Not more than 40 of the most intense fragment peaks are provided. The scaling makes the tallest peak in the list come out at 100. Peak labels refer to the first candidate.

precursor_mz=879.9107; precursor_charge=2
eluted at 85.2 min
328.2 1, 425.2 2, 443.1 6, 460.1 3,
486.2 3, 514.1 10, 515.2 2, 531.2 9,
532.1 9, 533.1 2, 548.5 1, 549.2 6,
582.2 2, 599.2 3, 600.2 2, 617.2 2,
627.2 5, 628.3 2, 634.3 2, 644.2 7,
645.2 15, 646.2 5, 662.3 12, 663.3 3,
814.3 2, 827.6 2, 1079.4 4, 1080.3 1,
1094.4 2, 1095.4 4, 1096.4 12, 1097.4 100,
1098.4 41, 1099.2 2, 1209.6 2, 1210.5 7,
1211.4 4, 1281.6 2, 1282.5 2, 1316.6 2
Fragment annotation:
| m/z | ion |
|---|---|
| 425.2 | y3-H2O |
| 443.1 | y3 |
| 460.1 | b4-H2O |
| 531.2 | b5-H2O |
| 549.2 | b5 |
| 599.2 | y5 |
| 644.2 | b6-H2O |
| 645.2 | b6-NH3 |
| 646.2 | b6-NH3 isotope |
| 662.3 | b6 |
| 663.3 | b6 isotope |
| 814.3 | y7 |
| 1079.4 | y10-H2O |
| 1080.3 | y10-H2O isotope |
| 1097.4 | y10 |
| 1098.4 | y10 isotope |
| 1210.5 | y11 |
| 1211.4 | y11 isotope |
| 1281.6 | y12 |
| 1282.5 | y12 isotope |
| 1316.6 | b13 |
Matches:
1. DNFTAIPEGTNGVEER[Label:13C(6)15N(4)] (probable)
PTMs: a heavy SILAC label on R16
Calculated mass: 1757.8096 Da
Error: -1.6 ppm
Backbone bonds with an ion: 6 of 15
Protein: Dihydropyrimidinase-related protein 3 (DPYSL3, Q14195)
Residues: 346-361
Species: Homo sapiens
Precursor neutral mass: 1757.807 Da

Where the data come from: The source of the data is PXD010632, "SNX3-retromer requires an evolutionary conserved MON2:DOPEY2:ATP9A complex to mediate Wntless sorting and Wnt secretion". Organism: Homo sapiens. Conditions of this sample: strain: RPE-1; material: cell lysate; extract: GFP nanotrap immunoprecipitation; silac channels: GFP (light), GFP-SNX3 (medium), GFP-SNX12 (heavy). The protease here was trypsin. These are CID spectra acquired on LTQ Orbitrap Velos. MS2 resolution: low (0.5 m/z tolerance).